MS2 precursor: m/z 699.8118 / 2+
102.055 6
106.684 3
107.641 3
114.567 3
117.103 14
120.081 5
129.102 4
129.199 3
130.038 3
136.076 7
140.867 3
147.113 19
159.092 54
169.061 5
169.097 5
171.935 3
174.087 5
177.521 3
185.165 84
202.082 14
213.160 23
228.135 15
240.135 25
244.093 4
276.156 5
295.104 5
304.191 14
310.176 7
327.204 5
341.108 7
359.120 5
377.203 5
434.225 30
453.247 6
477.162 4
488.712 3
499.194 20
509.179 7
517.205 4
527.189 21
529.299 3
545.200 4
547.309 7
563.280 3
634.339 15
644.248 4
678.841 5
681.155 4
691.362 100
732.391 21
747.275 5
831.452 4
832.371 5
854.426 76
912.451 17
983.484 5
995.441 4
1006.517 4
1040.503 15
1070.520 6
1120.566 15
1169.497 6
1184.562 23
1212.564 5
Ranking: {"EGGDWYGSIGTEK": "secure"}
Calculated monoisotopic mass: 1397.6099 Da; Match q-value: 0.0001; Organism: Synechocystis sp.
Fragment ions: y7 at 691.362; y8 at 854.426; Imm-W at 159.092; y4 at 434.225; b5-H2O at 527.189; y1 at 147.113; y9 at 1040.503; y6 at 634.339; b4-H2O at 341.108; Imm-Y at 136.076; y5 at 547.309; a1 at 102.055; y11 at 1212.564; b4 at 359.120; b2-H2O at 169.061; b7-H2O at 747.275; y2 at 276.156; y3 at 377.203; a5 at 517.205; b5 at 545.200; y1-H2O at 129.102; b3 at 244.093; y5-H2O at 529.299
Likely interfering peptide: LVNSADNLM(ox)IYK [z=2] - b2 at 213.160; y2 at 310.176; b3 at 327.204; y7 at 912.451; y8 at 983.484; y9 at 1070.520; y10 at 1184.562

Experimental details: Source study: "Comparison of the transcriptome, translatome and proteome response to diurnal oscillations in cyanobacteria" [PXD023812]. Sample species: Synechocystis sp. PCC 6803 substr. GT-I. Experimental condition: strain: PCC 6803 substrain GT-I; material: cells; medium: BG-11; setting: turbidostat photobioreactor, artificial day-night light regime, 7% CO2. The protein sample was treated with trypsin for digestion. Measured on Q Exactive HF (HCD).